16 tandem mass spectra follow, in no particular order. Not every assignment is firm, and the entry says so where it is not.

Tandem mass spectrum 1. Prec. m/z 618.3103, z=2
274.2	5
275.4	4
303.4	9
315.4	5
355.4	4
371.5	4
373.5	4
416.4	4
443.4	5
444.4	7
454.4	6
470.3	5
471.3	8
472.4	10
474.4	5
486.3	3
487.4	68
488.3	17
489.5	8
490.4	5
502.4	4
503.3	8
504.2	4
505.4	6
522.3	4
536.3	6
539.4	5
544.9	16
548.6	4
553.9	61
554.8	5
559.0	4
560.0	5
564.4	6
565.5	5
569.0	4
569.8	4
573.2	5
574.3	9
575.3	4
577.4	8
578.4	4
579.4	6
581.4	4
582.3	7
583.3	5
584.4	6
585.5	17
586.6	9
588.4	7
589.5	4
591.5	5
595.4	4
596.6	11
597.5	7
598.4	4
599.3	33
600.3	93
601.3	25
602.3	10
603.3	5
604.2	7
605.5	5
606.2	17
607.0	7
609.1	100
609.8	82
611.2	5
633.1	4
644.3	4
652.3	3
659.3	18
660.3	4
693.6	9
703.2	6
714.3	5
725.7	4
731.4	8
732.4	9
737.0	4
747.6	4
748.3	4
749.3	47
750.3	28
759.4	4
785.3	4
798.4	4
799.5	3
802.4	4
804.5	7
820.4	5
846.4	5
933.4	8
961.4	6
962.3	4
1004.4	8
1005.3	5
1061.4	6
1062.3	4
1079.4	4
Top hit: EQYRGDAIAGR
How sure: almost certain, 99%
Alternatives: -
Formula: C51H82N18O18; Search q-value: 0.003
Peak assignments: y5 = 487.4; y6 = 602.3; y7 = 659.3; y10++ = 553.9; b6 = 749.3; b7 = 820.4; b8 = 933.4; y6-H2O = 584.4; y8-NH3 = 798.4; y10-H2O++ = 544.9; b6-H2O = 731.4; b6-NH3 = 732.4; b7-H2O = 802.4; p-H2O++ = 609.1; y5 M+1 = 488.3; y6 M+1 = 603.3; y7 M+1 = 660.3; b6 M+1 = 750.3

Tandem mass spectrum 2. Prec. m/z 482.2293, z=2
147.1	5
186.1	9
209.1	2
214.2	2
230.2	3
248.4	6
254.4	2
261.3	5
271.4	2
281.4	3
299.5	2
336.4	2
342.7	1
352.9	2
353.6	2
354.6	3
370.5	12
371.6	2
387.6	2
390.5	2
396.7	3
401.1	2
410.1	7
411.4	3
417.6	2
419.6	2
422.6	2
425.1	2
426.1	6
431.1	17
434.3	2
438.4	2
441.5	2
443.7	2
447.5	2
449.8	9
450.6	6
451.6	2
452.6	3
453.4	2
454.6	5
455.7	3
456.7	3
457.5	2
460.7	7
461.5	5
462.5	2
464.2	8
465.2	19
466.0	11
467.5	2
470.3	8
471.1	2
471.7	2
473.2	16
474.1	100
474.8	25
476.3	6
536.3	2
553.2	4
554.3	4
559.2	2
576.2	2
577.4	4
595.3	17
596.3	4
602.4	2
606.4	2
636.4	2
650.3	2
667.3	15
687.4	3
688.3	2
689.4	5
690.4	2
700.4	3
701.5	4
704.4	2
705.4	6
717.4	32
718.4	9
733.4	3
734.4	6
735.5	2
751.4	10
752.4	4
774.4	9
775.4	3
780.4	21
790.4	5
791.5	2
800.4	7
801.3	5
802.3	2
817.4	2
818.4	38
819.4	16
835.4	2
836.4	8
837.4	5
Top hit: unassigned

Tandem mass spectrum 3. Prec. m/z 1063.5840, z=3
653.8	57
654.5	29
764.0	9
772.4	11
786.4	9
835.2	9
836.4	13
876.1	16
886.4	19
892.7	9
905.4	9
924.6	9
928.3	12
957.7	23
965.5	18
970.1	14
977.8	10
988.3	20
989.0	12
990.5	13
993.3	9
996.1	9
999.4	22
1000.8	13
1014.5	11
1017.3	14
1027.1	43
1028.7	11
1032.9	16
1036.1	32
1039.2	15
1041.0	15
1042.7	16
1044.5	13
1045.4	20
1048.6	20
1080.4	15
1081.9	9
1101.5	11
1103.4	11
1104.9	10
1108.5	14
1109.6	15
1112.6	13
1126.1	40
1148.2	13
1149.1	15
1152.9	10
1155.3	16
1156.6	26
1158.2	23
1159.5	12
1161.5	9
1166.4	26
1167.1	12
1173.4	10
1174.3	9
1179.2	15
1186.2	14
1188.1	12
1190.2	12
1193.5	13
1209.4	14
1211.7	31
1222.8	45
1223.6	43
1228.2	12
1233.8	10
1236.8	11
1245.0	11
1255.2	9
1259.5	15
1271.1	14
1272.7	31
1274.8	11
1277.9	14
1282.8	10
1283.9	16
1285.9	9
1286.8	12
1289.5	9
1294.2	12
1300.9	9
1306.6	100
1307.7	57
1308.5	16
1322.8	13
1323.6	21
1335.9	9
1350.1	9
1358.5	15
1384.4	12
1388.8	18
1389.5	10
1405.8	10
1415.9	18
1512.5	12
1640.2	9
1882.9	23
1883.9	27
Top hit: GKVVAVIGAVVDVQFDGDLPPILNALEVANR
How sure: highly likely, 90%
Alternatives: -
Formula: C144H238N38O43; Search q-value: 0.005
Peak assignments: y7 = 772.4; y8 = 886.4; y9 = 999.4; y10 = 1112.6; y12 = 1306.6; y12++ = 653.8; y19++ = 1041.0; y21++ = 1148.2; b12 = 1108.5; b19 = 1882.9; b20++ = 990.5; b21++ = 1039.2; y11 or b24++ = 1209.4; y12 M+1 = 1307.7; b19 M+1 = 1883.9

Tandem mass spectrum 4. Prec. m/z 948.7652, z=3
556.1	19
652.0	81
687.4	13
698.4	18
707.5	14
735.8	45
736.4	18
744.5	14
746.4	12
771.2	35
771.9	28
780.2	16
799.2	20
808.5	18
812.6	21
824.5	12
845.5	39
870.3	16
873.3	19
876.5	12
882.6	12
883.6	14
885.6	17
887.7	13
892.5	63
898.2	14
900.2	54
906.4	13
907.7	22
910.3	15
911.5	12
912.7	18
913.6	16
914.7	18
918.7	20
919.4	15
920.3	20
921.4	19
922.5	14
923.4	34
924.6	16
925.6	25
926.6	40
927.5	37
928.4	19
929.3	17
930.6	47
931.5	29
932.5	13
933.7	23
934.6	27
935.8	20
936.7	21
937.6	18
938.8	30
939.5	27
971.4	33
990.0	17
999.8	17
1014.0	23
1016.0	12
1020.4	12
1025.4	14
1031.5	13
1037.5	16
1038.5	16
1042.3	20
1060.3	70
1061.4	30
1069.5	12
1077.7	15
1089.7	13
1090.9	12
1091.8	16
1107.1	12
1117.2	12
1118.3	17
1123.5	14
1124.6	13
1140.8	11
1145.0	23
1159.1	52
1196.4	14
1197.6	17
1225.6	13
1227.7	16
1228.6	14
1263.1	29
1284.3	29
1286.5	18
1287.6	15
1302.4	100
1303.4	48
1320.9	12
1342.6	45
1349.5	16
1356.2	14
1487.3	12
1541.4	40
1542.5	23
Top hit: none found

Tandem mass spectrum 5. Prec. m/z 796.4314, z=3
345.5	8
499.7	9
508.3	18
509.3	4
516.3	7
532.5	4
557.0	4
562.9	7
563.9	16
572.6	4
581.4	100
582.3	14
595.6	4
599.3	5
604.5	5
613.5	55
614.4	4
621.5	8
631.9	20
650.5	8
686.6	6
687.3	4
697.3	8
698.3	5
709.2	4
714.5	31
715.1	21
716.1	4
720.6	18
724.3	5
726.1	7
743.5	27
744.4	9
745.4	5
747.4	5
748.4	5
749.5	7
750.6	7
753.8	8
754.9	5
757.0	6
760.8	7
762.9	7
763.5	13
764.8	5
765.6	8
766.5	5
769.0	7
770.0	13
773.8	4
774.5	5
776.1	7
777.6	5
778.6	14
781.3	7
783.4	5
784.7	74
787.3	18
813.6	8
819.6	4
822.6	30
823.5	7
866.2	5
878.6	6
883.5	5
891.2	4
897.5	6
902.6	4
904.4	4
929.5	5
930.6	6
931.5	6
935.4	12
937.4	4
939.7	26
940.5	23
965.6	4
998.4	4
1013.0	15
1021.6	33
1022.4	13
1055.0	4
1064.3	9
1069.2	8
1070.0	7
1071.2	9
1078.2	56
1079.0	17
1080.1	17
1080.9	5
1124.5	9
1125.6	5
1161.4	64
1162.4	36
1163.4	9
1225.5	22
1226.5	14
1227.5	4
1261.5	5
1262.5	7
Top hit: unidentified

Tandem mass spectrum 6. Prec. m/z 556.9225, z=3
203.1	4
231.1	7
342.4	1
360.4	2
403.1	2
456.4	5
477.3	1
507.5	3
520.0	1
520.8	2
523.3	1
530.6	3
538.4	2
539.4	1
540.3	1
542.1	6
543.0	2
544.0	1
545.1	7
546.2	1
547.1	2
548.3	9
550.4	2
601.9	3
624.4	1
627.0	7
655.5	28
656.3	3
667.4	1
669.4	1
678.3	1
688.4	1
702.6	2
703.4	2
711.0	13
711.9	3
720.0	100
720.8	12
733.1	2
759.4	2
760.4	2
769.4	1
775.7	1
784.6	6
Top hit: TEEGPDRENVTMYK
How sure: highly likely, 90%
Alternatives: -
Formula: C69H109N19O27S; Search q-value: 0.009
Peak assignments: y4 = 542.1; y8++ = 520.8; y10++ = 627.0; y11++ = 655.5; y12++ = 720.0; y13++ = 784.6; b2 = 231.1; y12-H2O++ = 711.0; a2 = 203.1; y4 M+1 = 543.0

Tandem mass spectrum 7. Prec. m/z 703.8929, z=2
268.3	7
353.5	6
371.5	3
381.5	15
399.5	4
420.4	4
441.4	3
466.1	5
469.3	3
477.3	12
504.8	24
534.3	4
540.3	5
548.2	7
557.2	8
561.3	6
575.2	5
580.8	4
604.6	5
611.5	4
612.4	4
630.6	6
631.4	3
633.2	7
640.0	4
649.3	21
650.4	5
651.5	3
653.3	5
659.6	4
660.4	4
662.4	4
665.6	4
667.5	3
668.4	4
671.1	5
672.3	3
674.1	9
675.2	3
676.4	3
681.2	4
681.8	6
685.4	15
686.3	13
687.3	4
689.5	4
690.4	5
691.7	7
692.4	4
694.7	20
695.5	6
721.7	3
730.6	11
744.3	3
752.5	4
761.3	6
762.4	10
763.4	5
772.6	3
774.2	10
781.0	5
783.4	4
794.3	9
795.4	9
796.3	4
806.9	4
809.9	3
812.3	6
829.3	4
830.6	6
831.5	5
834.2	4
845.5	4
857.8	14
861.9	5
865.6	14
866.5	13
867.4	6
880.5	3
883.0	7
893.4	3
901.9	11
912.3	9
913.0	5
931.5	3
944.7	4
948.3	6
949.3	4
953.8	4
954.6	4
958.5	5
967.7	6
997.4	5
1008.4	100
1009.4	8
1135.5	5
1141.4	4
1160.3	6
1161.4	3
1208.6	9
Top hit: VVSIPQSNLFFR
How sure: less likely, 35%
Alternatives: -
Peak assignments: y3 = 469.3; y6 = 783.4; y8 = 1008.4; y8++ = 504.8; y10 = 1208.6; y7-H2O = 893.4; p-H2O++ = 694.7; y8 M+1 = 1009.4

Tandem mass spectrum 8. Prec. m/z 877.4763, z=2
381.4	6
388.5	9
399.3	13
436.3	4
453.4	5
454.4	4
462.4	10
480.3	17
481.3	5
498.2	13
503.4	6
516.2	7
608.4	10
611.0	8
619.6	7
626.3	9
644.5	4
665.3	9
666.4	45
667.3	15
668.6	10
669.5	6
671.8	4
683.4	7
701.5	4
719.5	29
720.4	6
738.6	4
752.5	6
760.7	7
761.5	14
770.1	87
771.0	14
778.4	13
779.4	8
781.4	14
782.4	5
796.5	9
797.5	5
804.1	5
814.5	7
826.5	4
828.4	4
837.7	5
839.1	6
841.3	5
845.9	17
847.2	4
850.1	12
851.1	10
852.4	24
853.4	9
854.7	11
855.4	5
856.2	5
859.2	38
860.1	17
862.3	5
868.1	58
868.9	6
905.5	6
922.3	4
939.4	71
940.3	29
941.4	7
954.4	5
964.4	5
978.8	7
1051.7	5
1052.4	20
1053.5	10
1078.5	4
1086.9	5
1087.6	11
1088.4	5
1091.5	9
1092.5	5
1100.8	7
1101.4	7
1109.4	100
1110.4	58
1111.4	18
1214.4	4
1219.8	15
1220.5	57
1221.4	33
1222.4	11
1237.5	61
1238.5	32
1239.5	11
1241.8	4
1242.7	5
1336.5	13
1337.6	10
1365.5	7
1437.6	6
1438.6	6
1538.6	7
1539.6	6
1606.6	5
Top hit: no confident match

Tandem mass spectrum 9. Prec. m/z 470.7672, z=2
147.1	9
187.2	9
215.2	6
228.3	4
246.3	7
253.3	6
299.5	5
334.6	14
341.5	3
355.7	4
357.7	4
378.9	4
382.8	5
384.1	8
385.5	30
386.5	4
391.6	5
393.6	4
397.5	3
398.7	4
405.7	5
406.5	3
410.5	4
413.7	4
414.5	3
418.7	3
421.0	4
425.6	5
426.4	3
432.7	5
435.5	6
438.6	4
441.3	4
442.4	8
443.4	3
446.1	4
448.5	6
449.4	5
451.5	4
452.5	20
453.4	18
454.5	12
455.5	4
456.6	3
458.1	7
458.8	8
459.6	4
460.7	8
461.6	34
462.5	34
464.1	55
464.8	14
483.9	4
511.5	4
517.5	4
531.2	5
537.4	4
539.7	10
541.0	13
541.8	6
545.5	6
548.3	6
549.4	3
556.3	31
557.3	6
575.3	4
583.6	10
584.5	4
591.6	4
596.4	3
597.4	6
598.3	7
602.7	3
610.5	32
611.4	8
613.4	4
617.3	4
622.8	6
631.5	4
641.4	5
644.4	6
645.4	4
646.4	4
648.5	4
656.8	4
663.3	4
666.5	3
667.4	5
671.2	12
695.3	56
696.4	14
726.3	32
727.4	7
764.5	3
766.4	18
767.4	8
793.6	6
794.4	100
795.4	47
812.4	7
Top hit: LRDYFVK
How sure: highly likely, 90%
Alternatives: -
Formula: C45H69N11O11; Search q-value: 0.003
Peak assignments: y1 = 147.1; y2 = 246.3; y4 = 556.3; y5 = 671.2; b4 = 548.3; b5 = 695.3; b6 = 794.4; b4-NH3 = 531.2; a6 = 766.4; p-H2O++ = 461.6; y4 M+1 = 557.3; b5 M+1 = 696.4; b6 M+1 = 795.4

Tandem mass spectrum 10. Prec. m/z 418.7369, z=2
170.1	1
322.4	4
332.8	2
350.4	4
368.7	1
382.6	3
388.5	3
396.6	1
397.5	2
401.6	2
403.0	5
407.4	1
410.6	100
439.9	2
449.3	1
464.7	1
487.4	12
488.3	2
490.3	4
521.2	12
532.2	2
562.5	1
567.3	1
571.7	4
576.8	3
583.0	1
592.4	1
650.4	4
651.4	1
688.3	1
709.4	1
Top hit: unidentified

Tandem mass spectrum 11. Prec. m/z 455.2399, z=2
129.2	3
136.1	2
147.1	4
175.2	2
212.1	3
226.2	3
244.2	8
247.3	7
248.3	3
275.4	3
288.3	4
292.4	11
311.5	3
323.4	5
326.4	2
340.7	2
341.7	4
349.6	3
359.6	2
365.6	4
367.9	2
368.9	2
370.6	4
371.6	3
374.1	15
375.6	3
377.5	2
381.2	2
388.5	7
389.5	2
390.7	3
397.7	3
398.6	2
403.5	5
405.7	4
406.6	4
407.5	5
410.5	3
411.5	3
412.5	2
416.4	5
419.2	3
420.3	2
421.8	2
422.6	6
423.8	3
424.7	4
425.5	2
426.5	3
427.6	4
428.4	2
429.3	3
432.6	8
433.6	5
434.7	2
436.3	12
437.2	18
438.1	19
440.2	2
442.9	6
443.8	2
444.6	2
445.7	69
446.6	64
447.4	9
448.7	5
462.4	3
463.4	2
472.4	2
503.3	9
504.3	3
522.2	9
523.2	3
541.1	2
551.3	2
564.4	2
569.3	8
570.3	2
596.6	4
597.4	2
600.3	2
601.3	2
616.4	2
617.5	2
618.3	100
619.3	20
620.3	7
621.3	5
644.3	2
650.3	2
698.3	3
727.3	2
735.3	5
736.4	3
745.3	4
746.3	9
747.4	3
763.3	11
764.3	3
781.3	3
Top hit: YKDDQIK
How sure: highly likely, 85%
Alternatives: -
Formula: C40H64N10O14; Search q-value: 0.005
Peak assignments: y1 = 147.1; y4 = 503.3; y5 = 618.3; b4 = 522.2; b5 = 650.3; b6 = 763.3; b6-H2O = 745.3; y6 or b6-NH3 = 746.3; b4 M+1 = 523.2; y5 M+1 = 619.3; b6 M+1 = 764.3

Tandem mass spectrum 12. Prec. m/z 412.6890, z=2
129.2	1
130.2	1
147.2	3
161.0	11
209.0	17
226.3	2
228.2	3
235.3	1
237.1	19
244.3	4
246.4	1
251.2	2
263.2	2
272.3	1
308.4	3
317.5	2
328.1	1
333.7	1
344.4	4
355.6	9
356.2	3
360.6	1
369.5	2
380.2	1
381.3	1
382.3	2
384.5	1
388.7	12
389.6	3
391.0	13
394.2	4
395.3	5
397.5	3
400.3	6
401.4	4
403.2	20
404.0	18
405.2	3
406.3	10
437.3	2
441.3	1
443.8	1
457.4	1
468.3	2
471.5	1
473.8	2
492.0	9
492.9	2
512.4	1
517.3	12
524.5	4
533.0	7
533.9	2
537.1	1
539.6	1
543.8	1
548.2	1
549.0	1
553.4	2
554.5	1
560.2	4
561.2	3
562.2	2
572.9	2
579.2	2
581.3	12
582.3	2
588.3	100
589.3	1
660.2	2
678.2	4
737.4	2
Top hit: SC[Methylthio]AEAAVK
How sure: highly likely, 90%
Alternatives: -
Formula: C32H57N9O12S2; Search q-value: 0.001
Peak assignments: y1 = 147.2; y5 = 517.3; y6 = 588.3; y7 = 737.4; b2 = 237.1; b6 = 579.2; b7 = 678.2; y2-H2O = 228.2; a2 = 209.0; y6 M+1 = 589.3

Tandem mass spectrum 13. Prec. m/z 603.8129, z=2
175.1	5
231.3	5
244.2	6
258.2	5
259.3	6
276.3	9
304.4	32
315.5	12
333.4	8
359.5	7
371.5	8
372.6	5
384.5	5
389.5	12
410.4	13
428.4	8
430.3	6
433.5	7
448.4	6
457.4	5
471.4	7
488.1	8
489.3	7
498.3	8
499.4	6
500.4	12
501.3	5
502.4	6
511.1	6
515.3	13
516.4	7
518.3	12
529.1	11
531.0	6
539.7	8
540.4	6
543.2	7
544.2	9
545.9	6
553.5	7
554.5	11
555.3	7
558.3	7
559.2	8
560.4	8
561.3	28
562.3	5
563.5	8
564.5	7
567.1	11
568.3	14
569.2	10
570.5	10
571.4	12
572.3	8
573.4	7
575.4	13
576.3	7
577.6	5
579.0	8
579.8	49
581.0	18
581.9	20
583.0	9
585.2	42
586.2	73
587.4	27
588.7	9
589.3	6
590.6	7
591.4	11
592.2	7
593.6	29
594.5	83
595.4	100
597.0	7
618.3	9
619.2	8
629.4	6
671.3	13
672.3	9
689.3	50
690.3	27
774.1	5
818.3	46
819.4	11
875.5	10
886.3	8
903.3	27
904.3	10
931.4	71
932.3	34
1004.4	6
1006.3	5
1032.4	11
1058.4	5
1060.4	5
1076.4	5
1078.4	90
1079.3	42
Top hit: KFLEQQEER
How sure: highly likely, 90%
Alternatives: -
Formula: C52H83N15O18; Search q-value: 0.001
Peak assignments: y1 = 175.1; y4 = 561.3; y5 = 689.3; y6 = 818.3; y7 = 931.4; y8 = 1078.4; y8++ = 539.7; b2 = 276.3; b4 = 518.3; b7 = 903.3; b8 = 1032.4; y4-H2O = 543.2; y4-NH3 = 544.2; y5-H2O = 671.3; y8-H2O = 1060.4; b2-H2O = 258.2; b4-H2O = 500.4; b5-NH3 = 629.4; b7-NH3 = 886.3; p-H2O++ = 594.5; y4 M+1 = 562.3; y5 M+1 = 690.3; y6 M+1 = 819.4; b7 M+1 = 904.3; y7 M+1 = 932.3; y8 M+1 = 1079.3

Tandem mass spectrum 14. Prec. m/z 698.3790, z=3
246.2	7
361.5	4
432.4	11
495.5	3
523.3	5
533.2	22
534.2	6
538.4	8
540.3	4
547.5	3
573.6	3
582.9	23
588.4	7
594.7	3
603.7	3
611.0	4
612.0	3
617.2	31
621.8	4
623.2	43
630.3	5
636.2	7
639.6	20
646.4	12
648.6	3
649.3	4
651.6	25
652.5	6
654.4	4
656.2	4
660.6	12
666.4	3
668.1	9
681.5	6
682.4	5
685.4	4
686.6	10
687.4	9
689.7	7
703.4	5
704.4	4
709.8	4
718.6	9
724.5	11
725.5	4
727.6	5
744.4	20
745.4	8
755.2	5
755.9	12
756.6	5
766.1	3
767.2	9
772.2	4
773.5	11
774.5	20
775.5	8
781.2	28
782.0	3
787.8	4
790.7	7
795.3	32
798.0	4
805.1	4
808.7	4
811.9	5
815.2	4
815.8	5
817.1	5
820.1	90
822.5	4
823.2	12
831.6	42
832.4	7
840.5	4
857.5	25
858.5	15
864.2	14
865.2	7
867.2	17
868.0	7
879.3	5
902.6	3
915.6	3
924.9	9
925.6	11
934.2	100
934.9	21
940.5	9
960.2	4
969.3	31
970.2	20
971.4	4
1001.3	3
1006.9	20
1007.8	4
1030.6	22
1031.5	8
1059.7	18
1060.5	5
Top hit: IIPIDDHMGITIAGLTADAR
How sure: about even, 55%
Alternatives: -
Peak assignments: y2 = 246.2; y4 = 432.4; y5 = 533.2; y6 = 646.4; y7 = 703.4; y8 = 774.5; y18++ = 934.2; y18+++ = 623.2; b12++ = 660.6; b14++ = 724.5; b15++ = 781.2; b16++ = 831.6; b17++ = 867.2; y16-H2O++ = 820.1; b12-H2O++ = 651.6; b18++ or y18-H2O++ = 924.9; y5 M+1 = 534.2; y8 M+1 = 775.5

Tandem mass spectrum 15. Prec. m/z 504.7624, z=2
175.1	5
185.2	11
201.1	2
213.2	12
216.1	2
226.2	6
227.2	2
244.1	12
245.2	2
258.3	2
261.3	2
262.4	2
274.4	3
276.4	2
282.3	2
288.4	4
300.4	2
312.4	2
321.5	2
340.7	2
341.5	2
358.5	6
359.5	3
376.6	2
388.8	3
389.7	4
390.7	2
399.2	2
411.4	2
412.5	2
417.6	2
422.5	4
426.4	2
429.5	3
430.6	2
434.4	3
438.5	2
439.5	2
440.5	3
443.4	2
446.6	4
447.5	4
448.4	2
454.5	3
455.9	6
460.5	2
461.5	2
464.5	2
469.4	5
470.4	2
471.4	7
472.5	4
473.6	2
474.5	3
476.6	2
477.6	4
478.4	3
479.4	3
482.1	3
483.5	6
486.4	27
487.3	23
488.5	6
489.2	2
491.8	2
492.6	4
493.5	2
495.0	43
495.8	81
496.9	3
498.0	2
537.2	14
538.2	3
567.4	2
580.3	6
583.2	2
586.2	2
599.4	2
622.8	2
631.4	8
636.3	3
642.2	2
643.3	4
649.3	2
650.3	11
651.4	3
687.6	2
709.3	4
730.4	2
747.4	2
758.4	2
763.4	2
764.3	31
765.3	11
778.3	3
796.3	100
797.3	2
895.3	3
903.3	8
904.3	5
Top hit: no confident match

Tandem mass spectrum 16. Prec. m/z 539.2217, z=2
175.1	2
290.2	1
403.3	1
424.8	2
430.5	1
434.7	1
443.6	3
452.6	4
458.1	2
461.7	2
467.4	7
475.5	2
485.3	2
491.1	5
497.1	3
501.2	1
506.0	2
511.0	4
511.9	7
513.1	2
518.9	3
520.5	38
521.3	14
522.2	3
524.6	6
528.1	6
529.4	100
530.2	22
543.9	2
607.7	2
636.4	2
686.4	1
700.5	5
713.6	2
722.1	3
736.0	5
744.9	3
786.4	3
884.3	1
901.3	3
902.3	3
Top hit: none found

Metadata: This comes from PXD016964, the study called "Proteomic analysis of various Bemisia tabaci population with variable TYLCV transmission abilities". Taxon: Bemisia tabaci. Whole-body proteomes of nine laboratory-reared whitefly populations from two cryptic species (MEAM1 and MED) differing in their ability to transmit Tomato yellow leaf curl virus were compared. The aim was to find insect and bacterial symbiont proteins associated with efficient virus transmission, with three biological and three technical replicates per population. The sample: material: whole adult insects; medium: cotton seedlings. Digestion of the proteins employed trypsin. Spectra were acquired on LTQ Orbitrap Velos. The fragment scans are low resolution (about ±0.5 m/z).